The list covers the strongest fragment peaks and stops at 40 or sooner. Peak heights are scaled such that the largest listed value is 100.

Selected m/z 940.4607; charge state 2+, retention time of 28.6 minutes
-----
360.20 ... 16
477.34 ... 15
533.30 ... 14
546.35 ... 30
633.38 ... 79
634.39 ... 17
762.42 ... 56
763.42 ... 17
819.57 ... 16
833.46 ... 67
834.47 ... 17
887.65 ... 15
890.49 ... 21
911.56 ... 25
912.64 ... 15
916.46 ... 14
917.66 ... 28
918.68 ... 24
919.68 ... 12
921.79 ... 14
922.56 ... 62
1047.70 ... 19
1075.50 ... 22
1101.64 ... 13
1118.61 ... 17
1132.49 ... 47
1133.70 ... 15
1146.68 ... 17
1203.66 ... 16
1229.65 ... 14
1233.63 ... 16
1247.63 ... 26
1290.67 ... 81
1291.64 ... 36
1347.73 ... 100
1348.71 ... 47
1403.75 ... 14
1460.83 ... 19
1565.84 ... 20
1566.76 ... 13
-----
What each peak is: 360.20 y3 +QGR | 546.35 y5 +SV | 633.38 y6 +S | 762.42 y7 +E | 833.46 y8 +A | 1132.49 y10 +E[+57.0215]L | 1203.66 y11 +A | 1290.67 y12 +S | 1347.73 y13 +G | 1460.83 y14 +I | 533.30 b5 | 1047.70 b10 | 1118.61 b11 +A | 1247.63 b12 +E | 916.46 b9-H2O | 1101.64 b11-NH3 | 1229.65 b12-H2O | 1403.75 b14-H2O | 634.39 y6 isotope | 763.42 y7 isotope | 834.47 y8 isotope | 1291.64 y12 isotope | 1348.71 y13 isotope
Potential peptides:
1) YANAIGSAE[+57.0215]LAESSVQGR, weak, 55%
2) [+57.0215]-YANAIGSAELAESSVQGR, very weak, 15%

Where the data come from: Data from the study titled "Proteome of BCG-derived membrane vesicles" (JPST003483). The specimen is from Mycobacterium tuberculosis variant bovis BCG. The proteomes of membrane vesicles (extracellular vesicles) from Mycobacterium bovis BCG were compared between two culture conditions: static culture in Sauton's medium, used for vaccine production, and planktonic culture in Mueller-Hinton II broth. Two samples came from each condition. The sample: strain: BCG; material: membrane vesicles; extract: SDS-PAGE in-gel tryptic digest. Proteolysis was carried out with trypsin. MS/MS acquired on LTQ Orbitrap Velos Pro. Fragment m/z values are accurate only to about 0.5.